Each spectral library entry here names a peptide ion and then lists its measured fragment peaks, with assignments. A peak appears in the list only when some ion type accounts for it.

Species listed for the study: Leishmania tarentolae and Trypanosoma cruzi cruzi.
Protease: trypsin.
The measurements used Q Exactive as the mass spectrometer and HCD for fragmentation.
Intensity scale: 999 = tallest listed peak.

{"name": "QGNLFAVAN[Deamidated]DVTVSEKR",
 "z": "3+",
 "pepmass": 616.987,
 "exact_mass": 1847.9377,
 "data": [[143.118, 419, "internal AV-CO"], [158.092, 106, "a2+"], [168.077, 90, "b2-H2O+"], [169.061, 143, "b2-NH3+"], [171.113, 367, "internal AV"], [172.072, 64, "internal GN"], [173.128, 136, "internal VT-CO"], [175.119, 352, "y1+"], [183.113, 56, "internal VT-H2O"], [186.088, 231, "b2+"], [187.072, 64, "internal AN[Deamidated]"], [187.108, 77, "internal VS"], [191.118, 128, "internal FA-CO"], [201.124, 126, "internal VT"], [219.113, 364, "internal FA"], [228.134, 84, "internal NL"], [231.061, 155, "internal N[Deamidated]D"], [233.166, 60, "internal LF-CO"], [242.150, 75, "internal AVA"], [261.159, 88, "internal LF"], [282.119, 52, "b3-H2O+"], [283.103, 999, "b3-NH3+"], [285.156, 58, "internal GNL"], [300.130, 370, "b3+"], [302.098, 311, "internal AN[Deamidated]D"], [303.215, 414, "y2+"], [318.180, 124, "internal FAV"], [330.131, 88, "internal N[Deamidated]DV"], [332.197, 53, "internal LFA"], [375.205, 58, "internal NLF"], [395.203, 138, "b4-H2O+"], [396.187, 391, "b4-NH3+"], [401.165, 82, "internal VAN[Deamidated]D"], [413.217, 100, "b4+"], [432.258, 65, "y3+"], [519.289, 441, "y4+"], [524.767, 101, "y9++"], [542.272, 119, "b5-H2O+"], [543.256, 200, "b5-NH3+"], [560.287, 164, "b5+"], [613.308, 391, "b6-H2O+"], [614.297, 261, "b6-NH3+"], [631.317, 106, "b6+"], [702.374, 51, "y6-NH3+"], [712.379, 109, "b7-H2O+"], [713.370, 69, "b7-NH3+"], [719.406, 800, "y6+"], [783.414, 104, "b8-H2O+"], [818.476, 359, "y7+"], [933.499, 225, "y8+"], [1013.469, 146, "b10-H2O+"], [1031.503, 71, "y9-NH3+"], [1048.526, 681, "y9+"], [1101.568, 50, "y10-H2O+"], [1119.563, 687, "y10+"], [1218.641, 59, "y11+"]]}
Certainty: 0.99

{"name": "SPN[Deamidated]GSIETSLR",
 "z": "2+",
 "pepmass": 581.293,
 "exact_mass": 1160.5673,
 "data": [[84.045, 51, "imm(E-H2O)"], [86.097, 614, "imm(L/I)"], [102.056, 64, "imm(E)"], [112.087, 134, "imm(R-NH3)"], [145.061, 112, "internal GS"], [157.097, 999, "a2+"], [175.119, 573, "y1+"], [185.092, 402, "b2+"], [213.087, 286, "internal PN[Deamidated]"], [260.087, 60, "internal N[Deamidated]GS"], [300.118, 206, "b3+"], [339.129, 115, "b4-H2O+"], [375.234, 114, "y3+"], [476.283, 208, "y4+"], [537.773, 192, "y10++"], [605.323, 368, "y5+"], [718.411, 129, "y6+"], [805.441, 200, "y7+"], [862.460, 407, "y8+"], [959.482, 77, "y9-H2O+"], [977.489, 750, "y9+"]]}
Certainty: 0.99

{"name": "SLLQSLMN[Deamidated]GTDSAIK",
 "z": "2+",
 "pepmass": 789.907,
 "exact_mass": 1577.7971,
 "data": [[129.102, 72, "y1-H2O+"], [130.086, 52, "y1-NH3+"], [147.113, 151, "y1+"], [173.128, 792, "a2+"], [198.087, 62, "internal QS-H2O"], [199.180, 41, "internal LL-CO"], [201.123, 999, "b2+"], [214.155, 20, "internal LQ-CO"], [216.097, 91, "internal QS"], [227.175, 28, "internal LL"], [242.149, 425, "internal LQ"], [242.187, 16, "y2-H2O+"], [247.075, 22, "internal MN[Deamidated]"], [260.197, 89, "y2+"], [296.197, 46, "b3-H2O+"], [311.171, 125, "internal LQS-H2O"], [314.207, 247, "b3+"], [329.181, 133, "internal LQS"], [331.233, 142, "y3+"], [332.161, 16, "internal SLM"], [355.234, 22, "internal LLQ"], [387.188, 16, "internal DSAI"], [389.130, 31, "internal N[Deamidated]GTD"], [401.241, 18, "y4-NH3+"], [418.265, 206, "y4+"], [424.255, 31, "b4-H2O+"], [425.243, 18, "b4-NH3+"], [442.266, 53, "b4+"], [511.288, 63, "b5-H2O+"], [529.298, 47, "b5+"], [533.294, 48, "y5+"], [634.337, 39, "y6+"], [691.361, 350, "y7+"], [806.391, 297, "y8+"], [919.416, 20, "y9-H2O+"], [937.428, 477, "y9+"], [1050.512, 247, "y10+"], [1119.531, 42, "y11-H2O+"], [1137.545, 589, "y11+"], [1230.575, 19, "b12-H2O+"], [1247.597, 38, "y12-H2O+"], [1248.581, 137, "b12+"], [1265.602, 131, "y12+"], [1378.684, 48, "y13+"], [1379.694, 49, "y13+ isotope"]]}
Certainty: 0.99